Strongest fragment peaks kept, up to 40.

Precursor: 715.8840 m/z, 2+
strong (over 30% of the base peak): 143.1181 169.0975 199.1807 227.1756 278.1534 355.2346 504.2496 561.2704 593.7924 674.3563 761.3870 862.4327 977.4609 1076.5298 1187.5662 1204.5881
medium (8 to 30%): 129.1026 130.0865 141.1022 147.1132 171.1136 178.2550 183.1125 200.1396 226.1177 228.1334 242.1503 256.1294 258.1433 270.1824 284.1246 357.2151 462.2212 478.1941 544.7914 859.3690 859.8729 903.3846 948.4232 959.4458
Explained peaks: 129.1026 y1-H2O, 130.0865 y1-NH3, 143.1181 int LG-CO, 147.1132 y1, 171.1136 int LG, 199.1807 a2, 200.1396 int QV-CO, 227.1756 b2, 228.1334 int QV, 242.1503 int LQ, 258.1433 int SLG, 278.1534 y2, 284.1246 int GPE, 355.2346 b3, 504.2496 y4, 561.2704 y5, 593.7924 y11-H2O(2+), 674.3563 y6, 761.3870 y7, 862.4327 y8, 959.4458 y9-H2O, 977.4609 y9, 1076.5298 y10, 1187.5662 y11-NH3, 1204.5881 y11
What it could be:
* LLQVDTSLGPEMK (almost certain)
Modified residues: none
Molecular formula: C62H107N15O21S
Intensity explained: 80%
Backbone bonds with an ion: 10 of 12
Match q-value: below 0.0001
Precursor neutral mass: 1429.753 Da
Order not shown by the fragments: P10-E11

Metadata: Species sampled: Moorella thermoacetica ATCC 39073. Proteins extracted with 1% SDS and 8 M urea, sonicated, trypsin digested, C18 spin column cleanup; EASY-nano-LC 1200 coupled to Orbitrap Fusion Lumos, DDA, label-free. Sample details: strain: ATCC 39073. Proteins were subjected to digestion with trypsin. MS instrument: Orbitrap Fusion Lumos | fragmentation: HCD.